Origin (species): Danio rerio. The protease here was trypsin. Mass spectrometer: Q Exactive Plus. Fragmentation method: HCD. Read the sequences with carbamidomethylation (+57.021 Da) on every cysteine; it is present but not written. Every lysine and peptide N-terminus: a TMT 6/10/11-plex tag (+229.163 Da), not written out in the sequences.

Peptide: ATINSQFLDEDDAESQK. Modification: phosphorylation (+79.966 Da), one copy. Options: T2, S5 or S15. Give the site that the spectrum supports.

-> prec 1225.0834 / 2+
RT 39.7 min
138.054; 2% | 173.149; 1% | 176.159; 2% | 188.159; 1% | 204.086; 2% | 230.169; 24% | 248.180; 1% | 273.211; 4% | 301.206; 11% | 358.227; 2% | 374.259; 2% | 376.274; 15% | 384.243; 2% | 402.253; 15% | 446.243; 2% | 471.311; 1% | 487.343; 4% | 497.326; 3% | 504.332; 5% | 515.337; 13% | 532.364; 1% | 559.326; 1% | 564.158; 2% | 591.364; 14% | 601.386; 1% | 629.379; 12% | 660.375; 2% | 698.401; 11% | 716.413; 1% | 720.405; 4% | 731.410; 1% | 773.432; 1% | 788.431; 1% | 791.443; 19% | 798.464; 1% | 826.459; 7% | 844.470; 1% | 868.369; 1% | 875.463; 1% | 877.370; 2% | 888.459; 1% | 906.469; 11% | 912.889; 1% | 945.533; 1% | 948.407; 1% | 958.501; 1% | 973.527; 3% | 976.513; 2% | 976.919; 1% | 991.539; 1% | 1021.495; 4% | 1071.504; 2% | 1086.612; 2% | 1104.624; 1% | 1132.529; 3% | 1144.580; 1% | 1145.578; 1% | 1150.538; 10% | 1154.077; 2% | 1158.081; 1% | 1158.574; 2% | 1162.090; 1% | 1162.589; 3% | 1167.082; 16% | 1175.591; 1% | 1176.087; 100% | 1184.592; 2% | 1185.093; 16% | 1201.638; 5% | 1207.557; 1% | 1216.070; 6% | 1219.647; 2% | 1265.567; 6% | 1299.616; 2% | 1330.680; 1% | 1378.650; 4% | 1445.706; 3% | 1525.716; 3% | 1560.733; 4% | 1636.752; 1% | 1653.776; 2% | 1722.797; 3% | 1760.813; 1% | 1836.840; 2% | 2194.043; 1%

Judged by b2 at 402.253, b3 at 515.337 and b4 at 629.379, the fit is to S5 and not to T2. What is seen for y3 at 591.364, y5 at 791.443 and y6 at 906.469 fits S5 and does not fit S15. The residue carrying it is S5: ATINS[Phospho]QFLDEDDAESQK.

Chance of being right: 99%
Peak assignments:
m/z 230.169: cleaved tag
m/z 273.211: a1
m/z 301.206: b1
m/z 374.259: a2
m/z 376.274: y1
m/z 384.243: b2-H2O
m/z 402.253: b2
m/z 487.343: a3
m/z 497.326: b3-H2O
m/z 504.332: y2
m/z 515.337: b3
m/z 591.364: y3
m/z 601.386: a4
m/z 629.379: b4
m/z 698.401: b5-H3PO4
m/z 720.405: y4
m/z 773.432: y5-H2O
m/z 791.443: y5
m/z 826.459: b6-H3PO4
m/z 888.459: y6-H2O
m/z 906.469: y6
m/z 973.527: b7-H3PO4
m/z 1021.495: y7
m/z 1071.504: b7
m/z 1086.612: b8-H3PO4
m/z 1132.529: y8-H2O
m/z 1150.538: y8
m/z 1176.087: prec-H3PO4++
m/z 1184.592: b8
m/z 1201.638: b9-H3PO4
m/z 1216.070: prec-H2O++
m/z 1265.567: y9
m/z 1299.616: b9
m/z 1330.680: b10-H3PO4
m/z 1378.650: y10
m/z 1445.706: b11-H3PO4
m/z 1525.716: y11
m/z 1560.733: b12-H3PO4
m/z 1636.752: y12-NH3
m/z 1653.776: y12
m/z 1722.797: y13-H3PO4
m/z 1760.813: b14-H3PO4
m/z 1836.840: y14-H3PO4